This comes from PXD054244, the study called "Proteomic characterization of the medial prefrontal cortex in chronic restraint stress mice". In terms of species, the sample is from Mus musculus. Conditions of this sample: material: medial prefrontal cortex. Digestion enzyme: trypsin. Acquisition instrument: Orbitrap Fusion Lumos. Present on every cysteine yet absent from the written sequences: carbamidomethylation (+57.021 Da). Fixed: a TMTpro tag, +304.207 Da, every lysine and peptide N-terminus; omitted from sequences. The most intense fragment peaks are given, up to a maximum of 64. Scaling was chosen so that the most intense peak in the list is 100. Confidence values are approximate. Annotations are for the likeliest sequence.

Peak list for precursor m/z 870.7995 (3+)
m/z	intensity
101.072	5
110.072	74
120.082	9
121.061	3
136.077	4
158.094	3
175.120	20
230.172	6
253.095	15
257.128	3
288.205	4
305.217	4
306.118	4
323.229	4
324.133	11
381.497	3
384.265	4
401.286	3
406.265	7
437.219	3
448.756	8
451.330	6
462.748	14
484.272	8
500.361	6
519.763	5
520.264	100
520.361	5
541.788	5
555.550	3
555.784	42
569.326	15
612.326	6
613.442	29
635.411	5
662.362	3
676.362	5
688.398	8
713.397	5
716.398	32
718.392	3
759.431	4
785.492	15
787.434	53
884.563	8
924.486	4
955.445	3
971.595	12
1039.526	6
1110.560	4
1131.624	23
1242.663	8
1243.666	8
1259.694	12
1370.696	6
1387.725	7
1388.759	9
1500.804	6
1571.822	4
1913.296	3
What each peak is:
m/z 101.072: imm(Q)
m/z 110.072: imm(H)
m/z 120.082: imm(F)
m/z 136.077: imm(Y)
m/z 158.094: y(1)-NH3
m/z 175.120: y(1)
m/z 253.095: internal HD
m/z 288.205: y(2)
m/z 305.217: whole tag
m/z 324.133: internal AHD
m/z 384.265: y(3)-NH3
m/z 401.286: y(3)
m/z 406.265: b(1)
m/z 437.219: internal HDAL
m/z 462.748: b(5)(2+)
m/z 500.361: y(4)
m/z 520.264: b(6)(2+)
m/z 555.784: b(7)(2+)
m/z 569.326: b(2)
m/z 612.326: b(8)(2+)
m/z 613.442: y(5)
m/z 676.362: b(9)(2+)
m/z 688.398: a(3)
m/z 716.398: b(3)
m/z 785.492: y(7)
m/z 787.434: b(4)
m/z 884.563: y(8)
m/z 924.486: b(5)
m/z 971.595: y(9)
m/z 1039.526: b(6)
m/z 1110.560: b(7)
m/z 1131.624: y(10)
m/z 1242.663: y(11)-NH3
m/z 1243.666: y(11)-NH3 isotope
m/z 1259.694: y(11)
m/z 1387.725: y(12)
Candidate sequences:
#1 TYFAHDALQQCSVGDIVLLR 99%
Formula: C110[13C]7H185N29[15N]2O34S
Calculated monoisotopic mass: 2609.3596 Da
Bonds covered: 18 of 19
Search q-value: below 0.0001
Protein match: Small ribosomal subunit protein uS17m (Mrps17, Q9CQE3)
Organism: Mus musculus
Measured neutral mass: 2609.377 Da
Stretches of unproven order: G14-D15